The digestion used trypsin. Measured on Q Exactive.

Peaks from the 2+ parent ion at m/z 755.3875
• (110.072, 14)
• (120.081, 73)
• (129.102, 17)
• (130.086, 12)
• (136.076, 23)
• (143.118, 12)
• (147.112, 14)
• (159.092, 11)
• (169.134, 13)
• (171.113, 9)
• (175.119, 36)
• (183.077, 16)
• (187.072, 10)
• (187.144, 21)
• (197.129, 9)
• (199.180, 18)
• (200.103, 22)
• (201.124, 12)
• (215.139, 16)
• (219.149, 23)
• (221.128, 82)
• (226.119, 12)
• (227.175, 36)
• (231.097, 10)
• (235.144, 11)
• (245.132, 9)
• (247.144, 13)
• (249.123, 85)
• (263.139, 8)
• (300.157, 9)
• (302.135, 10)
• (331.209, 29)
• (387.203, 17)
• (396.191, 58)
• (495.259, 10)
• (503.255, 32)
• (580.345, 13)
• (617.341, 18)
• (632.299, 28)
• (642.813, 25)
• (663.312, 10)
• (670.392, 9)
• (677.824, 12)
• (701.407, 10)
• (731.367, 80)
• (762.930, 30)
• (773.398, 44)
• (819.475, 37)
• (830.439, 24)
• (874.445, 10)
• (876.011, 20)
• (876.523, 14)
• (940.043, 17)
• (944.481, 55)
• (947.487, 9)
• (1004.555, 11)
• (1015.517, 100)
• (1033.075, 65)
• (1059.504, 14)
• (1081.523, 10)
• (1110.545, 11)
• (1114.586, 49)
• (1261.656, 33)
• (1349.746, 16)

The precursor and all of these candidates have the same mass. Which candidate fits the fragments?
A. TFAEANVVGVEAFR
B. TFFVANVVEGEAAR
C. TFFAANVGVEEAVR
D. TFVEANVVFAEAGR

B, namely TFFVANVVEGEAAR. Number of matched b and y ions: 3 for A, 12 for B, 5 for C and 4 for D.

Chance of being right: 99%
Labelled peaks:
| m/z | ion |
|---|---|
| 175.119 | y1 |
| 503.255 | y5 |
| 632.299 | y6 |
| 731.367 | y7 |
| 830.439 | y8 |
| 944.481 | y9 |
| 1015.517 | y10 |
| 1114.586 | y11 |
| 1261.656 | y12 |
| 249.123 | b2 |
| 396.191 | b3 |
| 495.259 | b4 |
| 663.312 | b6-NH3 |
| 221.128 | a2 |
| 143.118 | internal VA-CO |
| 171.113 | internal VA |
| 187.072 | internal EG |
| 219.149 | internal FV-CO |
| 247.144 | internal FV |
| 120.081 | immonium F |